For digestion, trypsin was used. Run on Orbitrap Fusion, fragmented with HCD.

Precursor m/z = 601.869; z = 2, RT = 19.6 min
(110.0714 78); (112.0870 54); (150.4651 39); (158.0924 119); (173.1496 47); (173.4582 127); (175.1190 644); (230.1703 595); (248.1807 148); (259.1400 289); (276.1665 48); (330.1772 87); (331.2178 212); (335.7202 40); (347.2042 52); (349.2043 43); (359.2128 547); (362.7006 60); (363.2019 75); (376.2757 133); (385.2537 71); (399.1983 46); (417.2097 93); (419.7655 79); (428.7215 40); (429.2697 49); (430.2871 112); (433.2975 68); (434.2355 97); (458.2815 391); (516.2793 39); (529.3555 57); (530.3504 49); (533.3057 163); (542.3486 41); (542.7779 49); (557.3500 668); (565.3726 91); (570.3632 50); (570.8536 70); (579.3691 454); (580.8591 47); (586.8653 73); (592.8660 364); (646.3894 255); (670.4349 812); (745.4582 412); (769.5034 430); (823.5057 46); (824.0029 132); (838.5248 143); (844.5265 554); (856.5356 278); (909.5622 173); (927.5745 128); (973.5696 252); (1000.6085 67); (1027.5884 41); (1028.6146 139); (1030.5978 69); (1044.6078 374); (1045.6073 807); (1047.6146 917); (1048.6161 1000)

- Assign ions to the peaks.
    112.0870 immonium R-NH3
  158.0924 y1-NH3
  175.1190 y1
  230.1703 cleaved tag
  259.1400 y2-NH3
  276.1665 y2
  330.1772 y3-NH3
  331.2178 a1
  347.2042 y3
  359.2128 b1
  417.2097 y4-NH3
  430.2871 a2
  434.2355 y4
  458.2815 b2
  516.2793 y5-NH3
  529.3555 a3
  533.3057 y5
  557.3500 b3
  592.8660 prec-H2O^2
  646.3894 y6
  670.4349 b4
  745.4582 y7
  769.5034 b5
  838.5248 b6-H2O
  844.5265 y8
  856.5356 b6
  909.5622 b7-H2O
  927.5745 b7
  1028.6146 b8

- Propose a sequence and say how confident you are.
  [TMT6plex]-EVVIVSATR, probability 99%

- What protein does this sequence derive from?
  Acetyl-CoA acetyltransferase, mitochondrial (ACAT1, P24752), residues 41 to 49.